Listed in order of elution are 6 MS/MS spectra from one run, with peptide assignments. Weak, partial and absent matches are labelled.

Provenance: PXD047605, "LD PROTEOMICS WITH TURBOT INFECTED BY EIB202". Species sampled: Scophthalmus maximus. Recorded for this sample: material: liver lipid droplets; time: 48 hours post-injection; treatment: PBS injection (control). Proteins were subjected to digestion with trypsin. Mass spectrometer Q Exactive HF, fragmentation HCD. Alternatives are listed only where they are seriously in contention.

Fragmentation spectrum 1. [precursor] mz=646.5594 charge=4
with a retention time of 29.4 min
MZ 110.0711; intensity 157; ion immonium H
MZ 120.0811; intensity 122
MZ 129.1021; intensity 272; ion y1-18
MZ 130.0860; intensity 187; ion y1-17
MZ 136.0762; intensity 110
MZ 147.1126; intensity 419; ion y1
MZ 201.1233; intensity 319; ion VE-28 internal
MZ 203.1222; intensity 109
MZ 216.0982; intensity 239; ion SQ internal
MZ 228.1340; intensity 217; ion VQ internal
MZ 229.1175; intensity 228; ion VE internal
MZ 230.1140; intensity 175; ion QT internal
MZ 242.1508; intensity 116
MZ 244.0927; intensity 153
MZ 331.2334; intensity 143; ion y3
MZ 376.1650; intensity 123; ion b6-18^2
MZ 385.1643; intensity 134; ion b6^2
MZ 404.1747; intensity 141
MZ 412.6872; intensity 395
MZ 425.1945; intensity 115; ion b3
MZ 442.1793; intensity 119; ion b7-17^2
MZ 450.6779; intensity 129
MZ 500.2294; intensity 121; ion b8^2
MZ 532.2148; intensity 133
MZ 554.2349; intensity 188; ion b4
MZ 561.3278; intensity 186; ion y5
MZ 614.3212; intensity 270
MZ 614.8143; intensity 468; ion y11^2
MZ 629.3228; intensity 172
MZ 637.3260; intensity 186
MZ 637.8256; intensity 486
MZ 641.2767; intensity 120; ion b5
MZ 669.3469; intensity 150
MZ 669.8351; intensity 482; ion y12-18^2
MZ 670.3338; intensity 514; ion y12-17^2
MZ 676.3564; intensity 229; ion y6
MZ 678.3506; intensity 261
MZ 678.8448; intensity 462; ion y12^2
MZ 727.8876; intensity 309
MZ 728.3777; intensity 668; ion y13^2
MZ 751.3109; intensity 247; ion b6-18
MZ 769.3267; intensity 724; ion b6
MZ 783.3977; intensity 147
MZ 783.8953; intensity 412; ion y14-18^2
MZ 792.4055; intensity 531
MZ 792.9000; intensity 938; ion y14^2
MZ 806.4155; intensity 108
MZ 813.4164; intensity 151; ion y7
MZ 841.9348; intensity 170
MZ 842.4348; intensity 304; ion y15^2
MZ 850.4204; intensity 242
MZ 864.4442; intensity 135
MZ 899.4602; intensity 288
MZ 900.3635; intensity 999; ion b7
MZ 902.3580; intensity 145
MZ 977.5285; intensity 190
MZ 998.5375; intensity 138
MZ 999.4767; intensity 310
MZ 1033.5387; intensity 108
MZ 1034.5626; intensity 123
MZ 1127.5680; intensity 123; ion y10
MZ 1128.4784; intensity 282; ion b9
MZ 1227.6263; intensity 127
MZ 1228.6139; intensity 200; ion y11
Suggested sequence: TWHESQMVEVQTQVSHN[Deamidated]TEALK - 0.80; else TWHESQMVEVQTQ[Deamidated]VSHNTEALK - 0.20

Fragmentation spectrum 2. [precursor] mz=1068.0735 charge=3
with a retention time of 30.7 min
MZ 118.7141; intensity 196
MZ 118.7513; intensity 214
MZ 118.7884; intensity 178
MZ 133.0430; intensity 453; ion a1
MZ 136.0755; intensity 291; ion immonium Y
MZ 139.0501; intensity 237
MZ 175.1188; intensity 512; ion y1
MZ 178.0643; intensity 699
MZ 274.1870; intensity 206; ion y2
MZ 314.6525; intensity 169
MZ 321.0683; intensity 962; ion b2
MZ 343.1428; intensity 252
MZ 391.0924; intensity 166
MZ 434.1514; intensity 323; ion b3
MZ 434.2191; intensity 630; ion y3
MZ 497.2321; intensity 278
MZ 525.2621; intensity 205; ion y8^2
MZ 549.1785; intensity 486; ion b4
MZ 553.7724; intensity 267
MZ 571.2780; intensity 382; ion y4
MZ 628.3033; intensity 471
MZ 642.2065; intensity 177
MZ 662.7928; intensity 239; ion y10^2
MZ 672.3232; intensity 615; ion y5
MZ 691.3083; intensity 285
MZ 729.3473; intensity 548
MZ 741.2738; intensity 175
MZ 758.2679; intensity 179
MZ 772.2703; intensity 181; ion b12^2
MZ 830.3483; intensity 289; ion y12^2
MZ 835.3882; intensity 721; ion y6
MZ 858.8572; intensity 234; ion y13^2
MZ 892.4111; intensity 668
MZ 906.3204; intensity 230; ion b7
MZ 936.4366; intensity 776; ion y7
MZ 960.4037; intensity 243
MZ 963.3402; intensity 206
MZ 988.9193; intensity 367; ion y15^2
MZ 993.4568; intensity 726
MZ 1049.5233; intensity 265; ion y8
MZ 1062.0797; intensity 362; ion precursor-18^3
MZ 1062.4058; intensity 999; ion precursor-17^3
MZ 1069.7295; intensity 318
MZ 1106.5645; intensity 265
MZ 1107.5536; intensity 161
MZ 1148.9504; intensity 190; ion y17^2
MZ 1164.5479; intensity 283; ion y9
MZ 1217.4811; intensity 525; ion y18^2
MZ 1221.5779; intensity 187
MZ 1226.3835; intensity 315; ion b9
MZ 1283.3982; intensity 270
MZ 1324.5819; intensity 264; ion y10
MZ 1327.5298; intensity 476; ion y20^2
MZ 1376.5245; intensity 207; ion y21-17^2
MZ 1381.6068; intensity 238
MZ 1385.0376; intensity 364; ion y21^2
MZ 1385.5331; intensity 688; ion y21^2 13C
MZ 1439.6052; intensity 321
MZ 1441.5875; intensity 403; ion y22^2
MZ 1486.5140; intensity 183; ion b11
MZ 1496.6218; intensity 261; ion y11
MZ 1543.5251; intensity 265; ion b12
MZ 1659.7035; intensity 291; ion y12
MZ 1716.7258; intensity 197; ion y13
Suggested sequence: C[Carbamidomethyl]C[Carbamidomethyl]LDGYHC[Carbamidomethyl]C[Carbamidomethyl]PYGYD[Carbamidomethyl]C[Carbamidomethyl]DLTYTHC[Carbamidomethyl]VR - 0.55; else C[Carbamidomethyl]C[Carbamidomethyl]LDGYHC[Carbamidomethyl]C[Carbamidomethyl]PYGYDC[Carbamidomethyl]DLTYTH[Carbamidomethyl]C[Carbamidomethyl]VR - 0.15; else C[Carbamidomethyl]C[Carbamidomethyl]LDGYHC[Carbamidomethyl]C[Carbamidomethyl]PYGYDC[Carbamidomethyl]D[Carbamidomethyl]LTYTHC[Carbamidomethyl]VR - 0.10; else another sequence or form - 0.20

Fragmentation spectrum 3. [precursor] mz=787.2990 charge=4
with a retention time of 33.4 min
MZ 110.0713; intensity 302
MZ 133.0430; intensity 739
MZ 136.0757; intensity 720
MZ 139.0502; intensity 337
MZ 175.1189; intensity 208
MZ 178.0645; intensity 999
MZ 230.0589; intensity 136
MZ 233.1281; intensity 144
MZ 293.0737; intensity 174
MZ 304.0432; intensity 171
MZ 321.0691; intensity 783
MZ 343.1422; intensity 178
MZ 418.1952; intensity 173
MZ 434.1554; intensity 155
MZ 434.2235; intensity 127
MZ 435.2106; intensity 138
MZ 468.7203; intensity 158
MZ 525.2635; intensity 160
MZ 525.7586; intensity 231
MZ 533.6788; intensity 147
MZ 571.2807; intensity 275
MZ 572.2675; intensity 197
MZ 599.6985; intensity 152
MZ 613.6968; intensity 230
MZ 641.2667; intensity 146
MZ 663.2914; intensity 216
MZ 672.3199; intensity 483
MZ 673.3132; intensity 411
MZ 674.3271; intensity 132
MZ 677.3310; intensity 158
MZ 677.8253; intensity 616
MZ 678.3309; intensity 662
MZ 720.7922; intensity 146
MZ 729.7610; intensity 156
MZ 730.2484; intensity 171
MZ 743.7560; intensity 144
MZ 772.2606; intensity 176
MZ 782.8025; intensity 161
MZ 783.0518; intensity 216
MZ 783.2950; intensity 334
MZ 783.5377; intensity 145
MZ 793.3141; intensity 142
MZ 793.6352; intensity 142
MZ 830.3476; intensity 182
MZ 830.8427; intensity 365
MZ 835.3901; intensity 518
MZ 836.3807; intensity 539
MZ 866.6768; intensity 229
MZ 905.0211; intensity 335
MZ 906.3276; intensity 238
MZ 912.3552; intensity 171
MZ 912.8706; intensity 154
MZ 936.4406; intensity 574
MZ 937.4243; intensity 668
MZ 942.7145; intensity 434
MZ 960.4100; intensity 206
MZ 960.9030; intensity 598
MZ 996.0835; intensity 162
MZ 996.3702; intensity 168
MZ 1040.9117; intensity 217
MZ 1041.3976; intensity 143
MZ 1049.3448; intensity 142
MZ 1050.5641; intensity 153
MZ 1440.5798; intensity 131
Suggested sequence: no peptide assigned

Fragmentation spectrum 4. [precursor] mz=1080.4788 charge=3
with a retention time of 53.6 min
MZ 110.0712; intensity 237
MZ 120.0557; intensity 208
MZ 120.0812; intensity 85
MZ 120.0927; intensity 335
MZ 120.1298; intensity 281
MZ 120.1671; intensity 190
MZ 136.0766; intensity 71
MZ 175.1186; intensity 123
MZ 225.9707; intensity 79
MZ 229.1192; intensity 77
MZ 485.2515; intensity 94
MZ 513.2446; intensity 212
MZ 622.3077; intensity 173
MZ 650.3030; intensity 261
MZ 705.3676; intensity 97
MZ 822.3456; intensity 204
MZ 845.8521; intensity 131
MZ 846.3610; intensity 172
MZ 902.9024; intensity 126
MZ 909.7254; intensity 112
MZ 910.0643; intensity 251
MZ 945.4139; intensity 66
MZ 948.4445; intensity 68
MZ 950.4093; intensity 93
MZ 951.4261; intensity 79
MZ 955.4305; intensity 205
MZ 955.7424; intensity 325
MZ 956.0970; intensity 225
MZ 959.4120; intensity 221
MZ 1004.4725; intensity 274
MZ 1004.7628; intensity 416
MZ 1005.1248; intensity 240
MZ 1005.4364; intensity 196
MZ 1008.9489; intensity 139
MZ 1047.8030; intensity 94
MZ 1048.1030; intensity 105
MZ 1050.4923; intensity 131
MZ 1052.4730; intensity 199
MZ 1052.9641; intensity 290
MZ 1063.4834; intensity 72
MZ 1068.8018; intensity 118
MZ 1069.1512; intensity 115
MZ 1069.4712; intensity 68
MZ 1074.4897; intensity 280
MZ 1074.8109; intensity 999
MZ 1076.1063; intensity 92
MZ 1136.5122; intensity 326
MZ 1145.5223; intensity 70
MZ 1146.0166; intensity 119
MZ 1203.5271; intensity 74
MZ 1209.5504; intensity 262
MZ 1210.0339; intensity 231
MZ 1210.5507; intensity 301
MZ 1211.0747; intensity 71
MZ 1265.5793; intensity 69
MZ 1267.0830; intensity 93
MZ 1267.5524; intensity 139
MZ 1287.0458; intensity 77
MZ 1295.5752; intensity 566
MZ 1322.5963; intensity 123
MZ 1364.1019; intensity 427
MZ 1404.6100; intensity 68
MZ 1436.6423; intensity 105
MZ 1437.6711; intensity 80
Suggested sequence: unassigned

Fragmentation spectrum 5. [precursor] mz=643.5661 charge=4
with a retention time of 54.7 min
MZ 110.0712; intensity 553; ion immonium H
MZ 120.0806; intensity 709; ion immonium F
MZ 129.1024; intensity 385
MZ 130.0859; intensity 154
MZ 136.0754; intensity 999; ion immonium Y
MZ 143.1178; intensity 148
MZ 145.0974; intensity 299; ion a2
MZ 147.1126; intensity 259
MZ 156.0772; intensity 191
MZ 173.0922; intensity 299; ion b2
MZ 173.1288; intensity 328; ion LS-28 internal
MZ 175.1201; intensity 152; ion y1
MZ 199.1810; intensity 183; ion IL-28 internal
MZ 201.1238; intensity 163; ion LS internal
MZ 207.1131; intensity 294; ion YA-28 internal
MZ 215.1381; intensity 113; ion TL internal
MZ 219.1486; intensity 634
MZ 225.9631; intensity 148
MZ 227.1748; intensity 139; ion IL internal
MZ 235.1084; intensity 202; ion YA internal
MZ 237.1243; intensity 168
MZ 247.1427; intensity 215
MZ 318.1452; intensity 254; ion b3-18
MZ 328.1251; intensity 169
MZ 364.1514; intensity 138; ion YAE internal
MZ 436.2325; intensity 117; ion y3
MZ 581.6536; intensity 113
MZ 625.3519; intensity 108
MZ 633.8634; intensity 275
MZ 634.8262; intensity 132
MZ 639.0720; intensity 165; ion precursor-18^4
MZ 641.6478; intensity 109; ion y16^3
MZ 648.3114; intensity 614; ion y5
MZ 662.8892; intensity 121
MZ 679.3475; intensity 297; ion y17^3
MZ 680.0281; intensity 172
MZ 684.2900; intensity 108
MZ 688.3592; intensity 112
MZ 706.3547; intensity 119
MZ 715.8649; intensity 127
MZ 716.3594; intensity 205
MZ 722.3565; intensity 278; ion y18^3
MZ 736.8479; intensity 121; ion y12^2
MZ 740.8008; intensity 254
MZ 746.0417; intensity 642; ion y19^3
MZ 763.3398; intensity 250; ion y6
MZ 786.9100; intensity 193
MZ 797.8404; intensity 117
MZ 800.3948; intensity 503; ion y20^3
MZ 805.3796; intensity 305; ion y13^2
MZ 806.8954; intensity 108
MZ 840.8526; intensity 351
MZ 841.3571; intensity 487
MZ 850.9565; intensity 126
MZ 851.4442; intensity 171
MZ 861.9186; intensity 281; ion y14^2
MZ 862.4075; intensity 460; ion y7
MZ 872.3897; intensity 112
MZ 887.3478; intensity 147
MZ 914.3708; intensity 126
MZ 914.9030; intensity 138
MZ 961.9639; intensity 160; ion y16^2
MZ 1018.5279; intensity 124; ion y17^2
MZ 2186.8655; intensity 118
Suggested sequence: ATYAELSILHSDTLH[Carbamidomethyl]VDPDNFR - 0.60; else ATYAELSILHSD[Carbamidomethyl]TLHVDPDNFR - 0.10; else ATYAELSILH[Carbamidomethyl]SDTLHVDPDNFR - 0.05; else another sequence or form - 0.25

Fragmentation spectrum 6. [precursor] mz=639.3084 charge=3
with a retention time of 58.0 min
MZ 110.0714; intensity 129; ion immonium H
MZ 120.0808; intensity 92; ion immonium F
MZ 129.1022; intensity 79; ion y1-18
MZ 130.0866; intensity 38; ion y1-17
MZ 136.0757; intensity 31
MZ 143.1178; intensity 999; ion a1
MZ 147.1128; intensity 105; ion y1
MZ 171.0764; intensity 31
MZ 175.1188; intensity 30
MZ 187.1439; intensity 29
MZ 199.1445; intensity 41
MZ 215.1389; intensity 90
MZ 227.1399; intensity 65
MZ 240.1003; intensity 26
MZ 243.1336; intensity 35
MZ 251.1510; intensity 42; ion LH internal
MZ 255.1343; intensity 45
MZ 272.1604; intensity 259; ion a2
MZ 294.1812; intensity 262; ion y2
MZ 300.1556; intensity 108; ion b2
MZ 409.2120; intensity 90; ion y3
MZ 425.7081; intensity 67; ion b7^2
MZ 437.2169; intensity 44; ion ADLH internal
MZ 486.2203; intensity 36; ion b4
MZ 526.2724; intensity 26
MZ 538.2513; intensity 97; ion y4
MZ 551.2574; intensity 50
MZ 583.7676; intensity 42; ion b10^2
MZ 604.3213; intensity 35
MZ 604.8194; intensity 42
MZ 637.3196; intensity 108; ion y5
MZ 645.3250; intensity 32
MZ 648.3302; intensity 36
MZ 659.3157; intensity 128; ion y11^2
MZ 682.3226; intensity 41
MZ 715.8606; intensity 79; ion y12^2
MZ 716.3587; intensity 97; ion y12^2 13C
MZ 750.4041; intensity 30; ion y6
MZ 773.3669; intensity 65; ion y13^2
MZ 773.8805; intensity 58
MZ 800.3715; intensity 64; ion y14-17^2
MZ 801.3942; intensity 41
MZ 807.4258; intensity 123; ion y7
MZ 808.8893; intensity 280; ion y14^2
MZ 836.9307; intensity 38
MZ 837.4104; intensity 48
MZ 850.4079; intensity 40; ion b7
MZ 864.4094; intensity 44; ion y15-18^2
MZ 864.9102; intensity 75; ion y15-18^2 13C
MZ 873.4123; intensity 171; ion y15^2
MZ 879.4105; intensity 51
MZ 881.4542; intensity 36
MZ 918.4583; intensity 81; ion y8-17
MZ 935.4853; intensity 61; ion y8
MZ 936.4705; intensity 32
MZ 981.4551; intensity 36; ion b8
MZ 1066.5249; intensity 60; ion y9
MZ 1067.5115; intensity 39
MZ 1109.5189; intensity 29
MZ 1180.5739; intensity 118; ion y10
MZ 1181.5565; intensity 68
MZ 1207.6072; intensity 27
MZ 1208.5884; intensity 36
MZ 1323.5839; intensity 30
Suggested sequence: [Carbamidomethyl]-LEADLHNMQGLVEDFK - 0.80; else another sequence or form - 0.20